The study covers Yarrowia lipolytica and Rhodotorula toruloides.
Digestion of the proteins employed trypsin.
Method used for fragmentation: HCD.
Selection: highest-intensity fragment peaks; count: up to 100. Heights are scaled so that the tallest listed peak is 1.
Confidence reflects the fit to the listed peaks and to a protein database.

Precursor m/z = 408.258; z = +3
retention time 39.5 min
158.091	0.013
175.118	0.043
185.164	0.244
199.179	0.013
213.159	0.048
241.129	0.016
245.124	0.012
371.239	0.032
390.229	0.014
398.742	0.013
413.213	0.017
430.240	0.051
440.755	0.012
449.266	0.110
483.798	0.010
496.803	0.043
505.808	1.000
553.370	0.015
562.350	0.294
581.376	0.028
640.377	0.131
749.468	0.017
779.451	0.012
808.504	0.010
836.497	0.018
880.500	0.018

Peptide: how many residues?
Peptide length = 11 residues.

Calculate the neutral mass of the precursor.
1221.752 Da, calculated as (m/z − 1.00728) × 3.

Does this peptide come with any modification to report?
No reportable modification.

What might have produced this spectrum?
VILTRPLPASR
Posterior probability: 0.99
Close rivals: n/a

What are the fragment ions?
y1-NH3 = 158.091, y1 = 175.118, a2 = 185.164, b2 = 213.159, y2-NH3 = 245.124, int(LTR) = 371.239, y7-NH3++ = 390.229, y7++ = 398.742, y4-NH3 = 413.213, y4 = 430.240, y8-NH3++ = 440.755, y8++ = 449.266, y9-H2O++ = 496.803, y9++ = 505.808, y10++ = 562.350, y6 = 640.377, y7-NH3 = 779.451, y8-NH3 = 880.500

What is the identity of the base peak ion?
It is y9++ at m/z 505.808: the last 9 residues (LTRPLPASR), charge 2+.

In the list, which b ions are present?
b2.

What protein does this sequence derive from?
Glyoxylate reductase (AAT19DRAFT_11036, A0A2S9ZYM4, Rhodotorula toruloides), residues 5 to 15; the same sequence is also encoded elsewhere (other genes: 3).

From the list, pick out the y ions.
y1, y4, y6, y7, y8, y9 and y10.